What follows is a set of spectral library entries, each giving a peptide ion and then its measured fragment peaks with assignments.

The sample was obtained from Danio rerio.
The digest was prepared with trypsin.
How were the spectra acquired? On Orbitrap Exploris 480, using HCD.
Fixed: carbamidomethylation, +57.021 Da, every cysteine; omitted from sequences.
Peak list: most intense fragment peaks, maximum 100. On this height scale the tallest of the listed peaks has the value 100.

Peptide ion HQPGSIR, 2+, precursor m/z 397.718
110.07 65 immonium H
111.06 2
112.09 3 immonium R-17
113.07 3
115.09 4
116.07 3
117.07 2
120.08 2
129.07 6
129.10 15
130.09 2
131.08 17
136.08 4
138.07 3
141.07 10
141.10 10
145.06 3
147.08 8
147.11 3
155.09 37
156.08 4
157.06 3
158.09 4 y1-17
159.08 5
169.06 16
169.10 7
171.08 2
175.07 3
175.12 24 y1
198.09 2
210.09 2
216.10 4
221.10 4
227.11 3
229.64 3
238.13 2 a2
242.11 3 int(PGS)
244.14 2
244.17 2
248.12 5 b2-18
249.10 22 b2-17
251.15 2
253.13 3
256.09 3
266.13 23 b2
297.12 6
300.50 3
307.10 4
307.69 4
317.50 2
320.18 6 y6-18^2+
323.18 3
323.51 2
325.12 4
339.21 2
345.21 13
345.55 4
348.19 2
351.21 40
353.15 2
355.17 3
358.21 3 y3-17
361.22 3
380.20 10
382.74 5
406.23 4
406.72 26
415.24 27
424.26 2
432.26 4 y4
432.72 2
433.27 16
441.24 4
441.73 3
448.78 3
449.75 5
450.24 8
458.27 26
458.75 37
460.27 3
468.79 20
484.26 3
484.75 3
493.27 4
499.30 3
502.27 20
511.30 2 y5-18
512.28 6 y5-17
517.31 9
521.77 2
529.31 100 y5
530.78 20
597.35 3
622.33 2
639.36 4 y6-18
640.34 5 y6-17
657.37 15 y6
684.38 8
764.48 4
795.42 3
Confidence: 0.95

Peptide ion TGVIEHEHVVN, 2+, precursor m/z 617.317
110.07 36 immonium H
120.08 7
129.07 9
129.10 74
130.09 9
131.08 8 a2
133.06 42 y1
143.12 5
147.08 6
147.11 20
156.08 22
159.08 32 b2
169.13 5
171.15 9 int(VV-28)
175.12 12
179.05 5
197.13 6
199.14 7 int(VV)
200.14 9
213.09 5
213.12 15
215.10 10 y2-17
215.14 6 int(IE-28)
216.10 5
228.13 12
232.13 34 y2
237.14 6 int(HV)
240.10 6
240.13 10 b3-18
243.14 10 int(IE)
244.09 6
246.18 18
258.11 6
258.15 48 b3
260.20 9
267.11 9 int(EH)
276.10 36
285.13 7
303.15 10
329.18 6
357.18 6
358.18 9
366.18 6 int(EHV)
371.23 5 b4
373.19 8
375.23 10
389.24 11
390.14 7
404.17 4 int(HEH)
422.72 7
438.22 56
443.21 5 b8-18^2+
451.23 7 y4-17
452.22 100 b8^2+
458.26 14
468.26 10 y4
487.76 39
489.26 5
492.75 5 b9-18^2+
501.75 39 b9^2+
503.24 14 int(HEHV)
509.23 6
533.22 9
534.23 5
537.29 9
551.29 11 b10^2+
595.32 5
597.30 5 y5
599.29 14
600.27 20
602.31 5
604.28 5
608.30 6
608.81 5 precursor-17^2+
632.28 12
633.34 18
634.33 5
637.33 10 b6
646.30 17
717.35 11
731.35 12
734.36 17 y6
745.36 30
746.38 5
766.37 21 b7
803.43 5
844.43 17
845.41 10
846.39 8
860.46 7
863.40 19 y7
875.44 18 a8
880.46 8
885.42 6 b8-18
903.43 91 b8
959.47 8 y8-17
974.51 15 a9
976.49 20 y8
1002.50 29 b9
1009.50 5
Confidence: 0.99

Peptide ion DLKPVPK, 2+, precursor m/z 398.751
110.07 10
115.09 2
116.07 1
120.08 6
129.10 100 y1-18
130.09 6 y1-17
133.04 1
133.06 9
136.08 12
141.10 1
143.12 4
144.06 1
147.08 1
147.11 15 y1
156.08 4
157.13 2
169.13 3 int(PV-28)
171.11 1
173.13 2
175.12 3
183.11 3
183.15 1
185.09 1
187.14 3
189.09 1
193.10 1
197.13 5 int(PV)
199.07 1
200.14 1
201.12 38 a2
221.13 1
226.16 12 y2-18
227.14 1 y2-17
229.12 4 b2
241.16 1
242.19 4 int(LK)
244.13 1
244.17 69 y2
249.10 2
251.10 1
252.11 2
253.17 1
258.15 1
263.17 3
267.11 2
270.19 2
276.18 3 y5-17^2+
284.69 4 y5^2+
294.18 2 int(PVP)
297.23 1
307.21 3
312.19 1
314.15 1
318.68 2
324.13 2
325.22 11 y3-18
339.20 3 b3-18
341.24 7 y6^2+
343.24 2 y3
346.23 2
353.22 1
357.21 2 b3
371.24 4
390.24 3 precursor-17^2+
421.28 1
422.28 2 y4-18
438.17 3
440.29 31 y4
448.30 1
454.27 6 b4
466.31 3
473.25 1
480.22 1
485.31 3
506.24 2
523.26 2
525.34 2 a5
534.23 2
535.33 3 b5-18
536.31 2 b5-17
550.37 4
551.26 8
553.34 24 b5
556.32 1
566.30 1
568.38 25 y5
581.27 2
613.41 2
644.37 1
650.40 1 b6
653.32 1
664.35 1
666.28 4
668.40 2
681.47 1 y6
683.31 2
710.34 1
731.41 1
Confidence: 0.99